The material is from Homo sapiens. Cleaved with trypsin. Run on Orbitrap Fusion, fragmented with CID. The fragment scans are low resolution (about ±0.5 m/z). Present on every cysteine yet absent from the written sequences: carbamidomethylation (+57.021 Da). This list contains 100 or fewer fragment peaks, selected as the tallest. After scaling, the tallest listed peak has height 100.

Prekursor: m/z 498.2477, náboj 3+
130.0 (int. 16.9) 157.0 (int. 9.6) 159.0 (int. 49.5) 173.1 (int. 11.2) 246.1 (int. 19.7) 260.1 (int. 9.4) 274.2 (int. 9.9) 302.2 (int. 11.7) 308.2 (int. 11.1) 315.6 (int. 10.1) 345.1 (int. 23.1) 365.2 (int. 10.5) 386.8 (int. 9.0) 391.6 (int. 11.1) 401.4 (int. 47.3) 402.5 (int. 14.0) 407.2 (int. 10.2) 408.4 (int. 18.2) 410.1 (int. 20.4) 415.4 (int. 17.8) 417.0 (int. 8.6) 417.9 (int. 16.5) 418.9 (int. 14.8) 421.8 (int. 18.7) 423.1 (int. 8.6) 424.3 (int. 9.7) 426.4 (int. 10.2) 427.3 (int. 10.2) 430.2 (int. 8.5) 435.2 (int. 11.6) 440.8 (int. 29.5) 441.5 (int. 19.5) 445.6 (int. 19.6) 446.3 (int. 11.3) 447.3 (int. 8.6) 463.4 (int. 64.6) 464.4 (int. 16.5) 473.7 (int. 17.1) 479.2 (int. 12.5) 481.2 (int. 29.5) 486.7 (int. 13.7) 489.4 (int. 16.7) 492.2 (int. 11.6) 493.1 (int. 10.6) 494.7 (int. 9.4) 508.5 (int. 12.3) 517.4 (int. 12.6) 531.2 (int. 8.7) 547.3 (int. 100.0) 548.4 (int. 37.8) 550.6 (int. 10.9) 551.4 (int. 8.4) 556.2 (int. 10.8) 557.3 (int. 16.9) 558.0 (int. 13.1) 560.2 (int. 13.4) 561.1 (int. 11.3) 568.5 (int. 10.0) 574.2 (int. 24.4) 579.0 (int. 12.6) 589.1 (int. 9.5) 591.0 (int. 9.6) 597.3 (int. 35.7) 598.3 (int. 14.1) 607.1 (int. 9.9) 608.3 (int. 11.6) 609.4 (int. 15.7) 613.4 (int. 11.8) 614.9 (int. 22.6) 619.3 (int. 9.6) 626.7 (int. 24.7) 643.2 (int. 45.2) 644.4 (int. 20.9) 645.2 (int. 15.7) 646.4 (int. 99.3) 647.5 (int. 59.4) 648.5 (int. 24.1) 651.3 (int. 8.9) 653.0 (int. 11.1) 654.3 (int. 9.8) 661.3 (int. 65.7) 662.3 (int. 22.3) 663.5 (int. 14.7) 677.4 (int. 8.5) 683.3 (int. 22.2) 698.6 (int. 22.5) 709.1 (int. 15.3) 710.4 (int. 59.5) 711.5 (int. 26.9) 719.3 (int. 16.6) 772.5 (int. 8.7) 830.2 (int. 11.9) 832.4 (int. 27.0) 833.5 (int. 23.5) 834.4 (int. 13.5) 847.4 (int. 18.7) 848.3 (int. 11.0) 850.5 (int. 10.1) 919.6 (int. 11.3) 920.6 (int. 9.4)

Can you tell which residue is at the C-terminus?
K, that is, lysine.

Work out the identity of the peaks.
mz,ion
130.0,y1-NH3
159.0,immonium W
246.1,y2
417.0,y7(2+)
424.3,b7(2+)
446.3,b4
473.7,b8(2+)
517.4,b9(2+)
547.3,y5
548.4,y5 13C
557.3,b5-NH3
574.2,b5
646.4,y6
661.3,b6
662.3,b6 13C
832.4,y7
847.4,b7
848.3,b7 13C

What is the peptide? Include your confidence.
KDSDQSWVSDVVK
ID confidence: 99%